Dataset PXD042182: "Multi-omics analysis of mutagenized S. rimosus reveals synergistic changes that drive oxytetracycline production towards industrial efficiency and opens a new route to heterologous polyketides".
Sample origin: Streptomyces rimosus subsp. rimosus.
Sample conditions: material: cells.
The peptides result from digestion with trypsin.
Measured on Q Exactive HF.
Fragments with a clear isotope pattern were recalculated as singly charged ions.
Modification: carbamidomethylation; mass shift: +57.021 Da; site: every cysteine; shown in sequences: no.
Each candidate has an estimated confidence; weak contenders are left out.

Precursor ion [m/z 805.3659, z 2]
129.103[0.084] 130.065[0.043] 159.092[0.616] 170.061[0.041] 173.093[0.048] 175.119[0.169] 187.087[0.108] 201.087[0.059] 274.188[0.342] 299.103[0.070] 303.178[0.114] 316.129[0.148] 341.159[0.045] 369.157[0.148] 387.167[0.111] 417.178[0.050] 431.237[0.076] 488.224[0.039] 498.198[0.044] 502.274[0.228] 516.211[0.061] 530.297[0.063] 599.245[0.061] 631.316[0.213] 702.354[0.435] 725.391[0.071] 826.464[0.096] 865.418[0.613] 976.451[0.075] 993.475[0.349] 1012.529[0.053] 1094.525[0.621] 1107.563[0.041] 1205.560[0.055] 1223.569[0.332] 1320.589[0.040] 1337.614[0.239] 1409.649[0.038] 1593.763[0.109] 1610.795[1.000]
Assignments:
y1 +R	175.119
y2 +Q	303.178
y3 +Q	431.237
y4 +A	502.274
y5 +E	631.316
y6 +A	702.354
y7 +Y	865.418
y8 +Q	993.475
y9 +T	1094.525
y10 +E	1223.569
y11 +W	1409.649
b2 +EA	201.087
b3 +W	387.167
b4 +E	516.211
y8-NH3	976.451
y10-H2O	1205.560
b3-H2O	369.157
b4-H2O	498.198
b5-H2O	599.245
a2	173.093
internal WE	316.129
internal WET	417.178
Imm-W	159.092
Interpretation: EAWETQYAEAQQR (confidence 99%)
PTMs: none | Precursor mass error: +0.2 ppm | Explained intensity: 65% | Cleavages seen: 11 of 12 | From protein: S1 motif domain-containing protein (SRIMR7_31195, A0ABY3Z946) | Precursor neutral mass: 1608.717 Da